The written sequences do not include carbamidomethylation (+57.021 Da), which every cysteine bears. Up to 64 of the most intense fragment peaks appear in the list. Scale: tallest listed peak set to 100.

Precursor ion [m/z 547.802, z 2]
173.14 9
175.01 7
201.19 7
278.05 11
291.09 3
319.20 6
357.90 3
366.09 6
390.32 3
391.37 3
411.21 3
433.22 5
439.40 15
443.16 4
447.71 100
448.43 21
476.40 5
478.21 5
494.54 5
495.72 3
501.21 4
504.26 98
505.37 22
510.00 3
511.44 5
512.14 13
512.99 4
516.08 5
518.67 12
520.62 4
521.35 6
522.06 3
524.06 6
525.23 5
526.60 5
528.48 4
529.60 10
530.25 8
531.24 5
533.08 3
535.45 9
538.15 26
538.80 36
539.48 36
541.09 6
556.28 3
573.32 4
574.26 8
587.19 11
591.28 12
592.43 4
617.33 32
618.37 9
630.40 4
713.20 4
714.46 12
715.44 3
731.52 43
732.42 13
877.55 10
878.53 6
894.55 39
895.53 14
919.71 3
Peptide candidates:
- SLYNLGGSKR (weak, 55%)
- SLYNLGGAK(ox)R (very weak, 30%)
Interpreted peaks under the best match: 447.71 [y8^2]; 504.26 [y5]; 731.52 [y7]; 894.55 [y8]; 538.80 [p-H2O^2]; 617.33 [y6]; 505.37 [y5 iso1]; 895.53 [y8 iso1]; 732.42 [y7 iso1]; 591.28 [b5]; 714.46 [y7-NH3]; 877.55 [y8-NH3]; 618.37 [y6 iso1]; 173.14 [a2]; 574.26 [b5-NH3]; 175.01 [y1]; 201.19 [b2]; 878.53 [y8-NH3 iso1]; 478.21 [b4]; 630.40 [b6-H2O]; 573.32 [b5-H2O]; 592.43 [b5 iso1]; 390.32 [y3]; 715.44 [y7-NH3 iso1]

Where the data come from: This sample is of Homo sapiens origin. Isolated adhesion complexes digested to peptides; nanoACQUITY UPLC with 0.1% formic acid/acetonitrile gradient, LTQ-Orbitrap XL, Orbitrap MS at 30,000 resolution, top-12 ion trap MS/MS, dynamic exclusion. Conditions of this sample: strain: BT474; material: isolated integrin-associated adhesion complexes. Fragments were measured at unit resolution, so match them within 0.5 m/z.